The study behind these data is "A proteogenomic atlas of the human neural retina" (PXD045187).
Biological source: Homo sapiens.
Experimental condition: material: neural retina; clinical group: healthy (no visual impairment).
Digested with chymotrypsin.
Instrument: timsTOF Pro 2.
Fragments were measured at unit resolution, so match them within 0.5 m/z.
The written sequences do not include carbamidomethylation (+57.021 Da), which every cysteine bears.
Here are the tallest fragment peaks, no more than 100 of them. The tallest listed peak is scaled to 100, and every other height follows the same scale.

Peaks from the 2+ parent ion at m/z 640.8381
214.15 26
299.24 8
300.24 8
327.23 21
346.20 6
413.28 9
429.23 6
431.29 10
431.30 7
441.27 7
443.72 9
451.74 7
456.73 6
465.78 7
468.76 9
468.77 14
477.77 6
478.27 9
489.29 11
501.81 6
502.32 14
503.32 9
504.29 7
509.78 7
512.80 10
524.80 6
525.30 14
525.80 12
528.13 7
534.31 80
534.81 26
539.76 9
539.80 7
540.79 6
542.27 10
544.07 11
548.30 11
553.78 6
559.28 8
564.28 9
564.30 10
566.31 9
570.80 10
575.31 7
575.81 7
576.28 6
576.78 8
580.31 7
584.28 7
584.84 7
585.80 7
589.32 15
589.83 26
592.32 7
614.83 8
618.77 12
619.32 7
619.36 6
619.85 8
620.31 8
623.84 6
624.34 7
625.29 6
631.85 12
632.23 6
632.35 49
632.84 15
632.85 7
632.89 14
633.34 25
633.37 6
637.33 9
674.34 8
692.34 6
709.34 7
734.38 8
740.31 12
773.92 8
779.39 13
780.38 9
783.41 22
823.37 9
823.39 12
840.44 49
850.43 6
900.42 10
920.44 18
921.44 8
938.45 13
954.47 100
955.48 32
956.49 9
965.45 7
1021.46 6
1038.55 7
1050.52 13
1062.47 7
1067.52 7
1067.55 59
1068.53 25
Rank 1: NVINGGSHAGNKL (98%)
Formula: C53H89N19O18 | Matched intensity: 43% | Bond coverage: 7 of 12 | Residues whose order the peaks leave open: N1-V2, G6-H8, G10-N11, K12-L13
Matched peaks:
* 954.47 = y10
* 534.31 = y11^2
* 1067.55 = y11
* 840.44 = y9
* 955.48 = y10 iso1
* 214.15 = b2
* 1068.53 = y11 iso1
* 783.41 = y8
* 327.23 = b3
* 502.32 = y5
* 779.39 = b8
* 1050.52 = y11-NH3
* 631.85 = parent-H2O^2
* 823.39 = y9-NH3
* 431.29 = y4
* 780.38 = b8 iso1
* 413.28 = a4 or y4-H2O
* 299.24 = a3
* 441.27 = b4
* 709.34 = y7-NH3
* 624.34 = b7-H2O
* 477.77 = y10^2
* 850.43 = b9
* 1021.46 = b11